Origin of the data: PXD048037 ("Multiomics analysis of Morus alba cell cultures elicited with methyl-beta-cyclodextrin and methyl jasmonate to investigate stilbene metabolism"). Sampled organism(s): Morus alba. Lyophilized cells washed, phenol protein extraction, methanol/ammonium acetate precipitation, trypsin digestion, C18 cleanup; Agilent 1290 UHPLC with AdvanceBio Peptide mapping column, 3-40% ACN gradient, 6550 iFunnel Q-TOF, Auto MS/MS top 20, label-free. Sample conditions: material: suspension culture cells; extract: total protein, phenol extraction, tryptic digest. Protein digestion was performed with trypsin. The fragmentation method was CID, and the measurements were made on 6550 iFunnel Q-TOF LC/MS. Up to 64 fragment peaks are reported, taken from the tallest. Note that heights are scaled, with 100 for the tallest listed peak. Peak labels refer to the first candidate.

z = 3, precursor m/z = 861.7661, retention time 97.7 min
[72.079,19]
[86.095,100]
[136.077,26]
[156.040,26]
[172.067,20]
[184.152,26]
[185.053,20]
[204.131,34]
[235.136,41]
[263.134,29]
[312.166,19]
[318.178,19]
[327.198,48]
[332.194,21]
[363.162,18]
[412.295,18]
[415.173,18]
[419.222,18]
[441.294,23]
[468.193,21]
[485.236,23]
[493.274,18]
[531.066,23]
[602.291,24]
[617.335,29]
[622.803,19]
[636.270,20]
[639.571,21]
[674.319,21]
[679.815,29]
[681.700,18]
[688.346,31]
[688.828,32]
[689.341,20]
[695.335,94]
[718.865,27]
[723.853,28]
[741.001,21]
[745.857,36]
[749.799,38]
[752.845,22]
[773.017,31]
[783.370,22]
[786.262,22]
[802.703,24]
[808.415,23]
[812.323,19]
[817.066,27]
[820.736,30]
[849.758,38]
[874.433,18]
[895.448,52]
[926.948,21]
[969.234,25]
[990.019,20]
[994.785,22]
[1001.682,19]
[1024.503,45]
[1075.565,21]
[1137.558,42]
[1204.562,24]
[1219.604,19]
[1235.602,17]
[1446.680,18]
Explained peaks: y2 +GK at 204.131; y3 +Q at 332.194; y6 +FSE at 695.335; y7 +L at 808.415; y8 +S at 895.448; y9 +E at 1024.503; y10 +L at 1137.558; b2 +VY at 263.134; b4 +VG at 419.222; b10 at 1075.565; b14 at 1446.680; y13-H2O²⁺ at 688.346; y13-NH3²⁺ at 688.828; y14-H2O²⁺ at 745.857; V immonium at 72.079; L/I immonium at 86.095; Y immonium at 136.077
Call: VYVGNLSWGVDNAALESLFSEQGK (confidence 90%)
Molecular formula: C116H175N29O38; Monoisotopic mass: 2582.2653 Da; Mass error: +4.3 ppm; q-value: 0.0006; Order not fixed by the main ion series: V1-Y2, V3-G4, N5-V10, D11-A14, F19-E21, G23-K24